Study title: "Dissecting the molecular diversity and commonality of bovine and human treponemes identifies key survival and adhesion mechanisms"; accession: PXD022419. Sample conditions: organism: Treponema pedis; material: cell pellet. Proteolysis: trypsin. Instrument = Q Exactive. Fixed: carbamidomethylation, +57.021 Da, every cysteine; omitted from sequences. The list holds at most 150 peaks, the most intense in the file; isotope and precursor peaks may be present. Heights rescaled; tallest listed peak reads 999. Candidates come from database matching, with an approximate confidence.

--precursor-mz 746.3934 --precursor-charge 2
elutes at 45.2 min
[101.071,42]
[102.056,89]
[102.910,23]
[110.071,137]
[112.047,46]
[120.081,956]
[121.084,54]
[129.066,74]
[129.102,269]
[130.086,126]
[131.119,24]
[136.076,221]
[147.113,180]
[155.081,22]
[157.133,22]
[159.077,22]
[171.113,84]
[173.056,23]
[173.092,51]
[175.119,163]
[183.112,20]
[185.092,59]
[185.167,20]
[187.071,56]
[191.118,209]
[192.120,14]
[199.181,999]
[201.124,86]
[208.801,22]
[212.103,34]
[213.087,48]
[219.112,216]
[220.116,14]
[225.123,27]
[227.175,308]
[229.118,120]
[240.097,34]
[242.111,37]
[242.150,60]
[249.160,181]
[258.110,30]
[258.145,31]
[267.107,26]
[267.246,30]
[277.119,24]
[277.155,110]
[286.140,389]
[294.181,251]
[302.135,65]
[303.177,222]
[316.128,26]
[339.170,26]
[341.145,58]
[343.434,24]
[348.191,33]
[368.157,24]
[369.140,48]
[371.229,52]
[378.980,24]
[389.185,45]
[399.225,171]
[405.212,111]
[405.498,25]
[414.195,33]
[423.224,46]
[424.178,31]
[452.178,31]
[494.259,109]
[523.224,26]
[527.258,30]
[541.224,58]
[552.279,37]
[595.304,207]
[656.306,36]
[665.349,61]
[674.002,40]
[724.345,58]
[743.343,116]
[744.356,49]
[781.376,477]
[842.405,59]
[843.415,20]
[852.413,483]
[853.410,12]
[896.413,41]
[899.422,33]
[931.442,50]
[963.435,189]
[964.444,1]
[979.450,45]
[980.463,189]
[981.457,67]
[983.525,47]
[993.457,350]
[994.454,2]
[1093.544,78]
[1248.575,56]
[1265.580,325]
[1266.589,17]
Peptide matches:
#1 IIGDLQAGETAEFK: confident
Modifications: none
Formula: C66H106N16O23
Error: +7.1 ppm
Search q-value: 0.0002
Protein: Trypsin domain/PDZ (TPE_2201, S5ZWC2)
Residues: 362-375
Observed mass: 1490.772 Da
Order taken from the database: G3-D4
Ions assigned:
101.071	imm Q
102.056	imm E
120.081	imm F
121.084	imm F isotope
129.066	internal AG
129.102	y1-H2O
130.086	y1-NH3
147.113	y1
155.081	internal TA-H2O
159.077	internal GE-CO
171.113	internal IG
173.056	internal GD
173.092	internal TA
187.071	internal GE
199.181	a2
201.124	internal DL-CO
227.175	b2
229.118	internal DL
240.097	internal AGE-H2O
242.150	internal LQ
258.110	internal AGE
277.119	internal EF
277.155	y2-NH3
286.140	internal IGD
294.181	y2
302.135	internal ETA
371.229	a4
399.225	b4
405.212	y3-H2O
414.195	internal GDLQ
423.224	y3
494.259	y4
595.304	y5
724.345	y6
781.376	y7
852.413	y8
853.410	y8 isotope
963.435	y9-NH3
964.444	y9-NH3 isotope
980.463	y9
1093.544	y10
1248.575	y12-NH3
1265.580	y12
1266.589	y12 isotope